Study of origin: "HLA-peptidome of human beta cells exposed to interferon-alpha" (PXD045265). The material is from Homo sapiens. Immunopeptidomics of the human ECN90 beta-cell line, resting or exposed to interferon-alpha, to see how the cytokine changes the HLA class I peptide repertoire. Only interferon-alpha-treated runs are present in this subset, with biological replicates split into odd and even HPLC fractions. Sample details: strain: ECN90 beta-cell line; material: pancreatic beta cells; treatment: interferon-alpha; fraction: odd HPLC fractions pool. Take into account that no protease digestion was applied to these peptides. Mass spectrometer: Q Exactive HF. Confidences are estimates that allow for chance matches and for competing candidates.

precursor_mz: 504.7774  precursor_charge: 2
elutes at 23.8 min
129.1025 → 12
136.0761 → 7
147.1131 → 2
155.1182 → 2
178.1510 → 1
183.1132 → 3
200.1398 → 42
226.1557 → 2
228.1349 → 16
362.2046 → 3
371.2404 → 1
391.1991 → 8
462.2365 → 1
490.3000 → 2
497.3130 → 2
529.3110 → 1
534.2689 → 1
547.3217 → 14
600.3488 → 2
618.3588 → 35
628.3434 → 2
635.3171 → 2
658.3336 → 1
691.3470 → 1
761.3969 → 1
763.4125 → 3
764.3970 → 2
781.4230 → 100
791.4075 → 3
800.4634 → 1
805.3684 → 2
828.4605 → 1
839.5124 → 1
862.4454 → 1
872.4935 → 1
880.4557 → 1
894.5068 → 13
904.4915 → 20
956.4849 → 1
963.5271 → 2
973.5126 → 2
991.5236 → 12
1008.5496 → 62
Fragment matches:
y1 +K	147.1131
y3 +NT	362.2046
y4 +K	490.3000
y5 +G	547.3217
y6 +A	618.3588
y7 +Y	781.4230
y8 +L	894.5068
b2 +NL	228.1349
b3 +Y	391.1991
b4 +A	462.2365
b7 +GKN	761.3969
b8 +T	862.4454
y1-H2O	129.1025
y5-H2O	529.3110
y6-H2O	600.3488
y7-H2O	763.4125
y7-NH3	764.3970
a2	200.1398
p	1008.5496
Y immonium	136.0761
Possible identities:
  NLYAGKNTK	0.99
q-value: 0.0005 | Species: Homo sapiens | Neutral mass: 1007.540 Da | Residues whose order the peaks leave open: none